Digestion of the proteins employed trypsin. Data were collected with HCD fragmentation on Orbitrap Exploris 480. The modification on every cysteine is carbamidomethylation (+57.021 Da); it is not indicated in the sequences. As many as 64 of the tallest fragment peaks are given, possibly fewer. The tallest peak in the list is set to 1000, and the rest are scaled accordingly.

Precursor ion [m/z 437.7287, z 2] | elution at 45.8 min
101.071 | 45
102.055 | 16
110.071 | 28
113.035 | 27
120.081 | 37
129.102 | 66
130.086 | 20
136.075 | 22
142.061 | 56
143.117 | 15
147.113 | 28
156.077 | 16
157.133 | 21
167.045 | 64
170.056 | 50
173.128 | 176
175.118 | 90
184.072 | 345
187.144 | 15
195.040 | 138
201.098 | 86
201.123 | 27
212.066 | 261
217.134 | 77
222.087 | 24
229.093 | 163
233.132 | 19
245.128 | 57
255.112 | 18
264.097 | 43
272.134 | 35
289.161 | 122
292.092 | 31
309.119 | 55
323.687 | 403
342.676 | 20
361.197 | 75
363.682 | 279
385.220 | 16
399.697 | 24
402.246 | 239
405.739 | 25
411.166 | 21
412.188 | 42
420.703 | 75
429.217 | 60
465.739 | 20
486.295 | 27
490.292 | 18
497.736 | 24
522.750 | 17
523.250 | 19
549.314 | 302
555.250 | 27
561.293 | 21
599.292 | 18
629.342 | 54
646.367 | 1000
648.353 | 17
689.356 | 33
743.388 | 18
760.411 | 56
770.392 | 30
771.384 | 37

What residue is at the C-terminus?
R, that is, arginine.

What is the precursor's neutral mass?
That works out to 873.443 Da: (m/z − 1.00728) × 2.

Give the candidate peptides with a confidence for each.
{"NNPFINR": 0.99}

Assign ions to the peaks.
120.08 immonium F
175.12 y1
201.10 a2
212.07 b2-NH3
217.13 int. PF-CO
229.09 b2
245.13 int. PF
272.13 y2-NH3
289.16 y2
309.12 b3-NH3
323.69 y5^2+
385.22 y3-NH3
402.25 y3
429.22 precursor-NH3^2+
549.31 y4
629.34 y5-NH3
646.37 y5
743.39 y6-NH3
760.41 y6

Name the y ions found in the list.
y1, y2, y3, y4, y5 and y6.

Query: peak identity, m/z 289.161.
m/z 289.161: y2, the last 2 residues (NR), charge 1+.

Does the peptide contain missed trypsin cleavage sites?
No missed sites.

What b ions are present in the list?
b2.